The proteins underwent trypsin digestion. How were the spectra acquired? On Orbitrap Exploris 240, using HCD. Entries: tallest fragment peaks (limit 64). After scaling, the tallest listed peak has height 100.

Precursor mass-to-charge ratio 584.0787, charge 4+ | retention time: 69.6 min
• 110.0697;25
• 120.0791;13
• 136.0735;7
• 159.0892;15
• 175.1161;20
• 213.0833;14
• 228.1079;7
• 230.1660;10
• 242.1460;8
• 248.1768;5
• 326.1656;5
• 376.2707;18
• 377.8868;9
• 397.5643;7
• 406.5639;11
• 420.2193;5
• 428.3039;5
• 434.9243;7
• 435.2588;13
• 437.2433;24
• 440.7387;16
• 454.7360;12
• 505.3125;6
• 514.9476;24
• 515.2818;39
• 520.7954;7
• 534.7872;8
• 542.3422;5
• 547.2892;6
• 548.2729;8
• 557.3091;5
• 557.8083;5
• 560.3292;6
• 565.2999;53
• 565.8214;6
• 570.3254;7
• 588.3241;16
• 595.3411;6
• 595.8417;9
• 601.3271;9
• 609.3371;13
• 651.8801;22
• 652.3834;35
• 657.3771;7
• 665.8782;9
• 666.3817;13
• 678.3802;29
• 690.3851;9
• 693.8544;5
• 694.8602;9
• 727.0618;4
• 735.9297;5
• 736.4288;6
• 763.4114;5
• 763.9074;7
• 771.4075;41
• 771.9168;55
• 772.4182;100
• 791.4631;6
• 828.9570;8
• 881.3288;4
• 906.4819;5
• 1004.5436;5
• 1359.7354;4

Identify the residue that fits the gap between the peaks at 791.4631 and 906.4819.
They sit 115.0188 apart, and that matches aspartate (D) (residue mass 115.0269).

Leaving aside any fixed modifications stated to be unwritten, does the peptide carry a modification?
Yes: a TMT 6/10/11-plex tag on the N-terminus and a TMT 6/10/11-plex tag on K1.

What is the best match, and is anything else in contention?
1) [TMT6plex]-K[TMT6plex]EREESLPDLLQYVR | 99%

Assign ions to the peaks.
| m/z | ion |
|---|---|
| 175.1161 | y1 |
| 437.2433 | y3 |
| 565.2999 | y4 |
| 678.3802 | y5 |
| 791.4631 | y6 |
| 906.4819 | y7 |
| 565.8214 | b5²⁺ |
| 609.3371 | b6²⁺ |
| 406.5639 | b6³⁺ |
| 665.8782 | b7²⁺ |
| 771.9168 | b9²⁺ |
| 514.9476 | b9³⁺ |
| 420.2193 | y3-NH3 |
| 547.2892 | y4-H2O |
| 548.2729 | y4-NH3 |
| 557.3091 | b5-NH3²⁺ |
| 326.1656 | internal LPD |
| 136.0735 | imm Y |
| 230.1660 | cleaved tag |
| 515.2818 | b9³⁺ M+1 |
| 557.8083 | b5-NH3²⁺ M+1 |
| 666.3817 | b7²⁺ M+1 |
| 772.4182 | b9²⁺ M+1 |

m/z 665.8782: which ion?
The ion b7²⁺ accounts for m/z 665.8782: the first 7 residues (KEREESL), charge 2+.

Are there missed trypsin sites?
Number missed: 2, directly after K1 and R3.

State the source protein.
Kelch-like protein 12 (Klhl12, Q8BZM0), residues 209 to 223.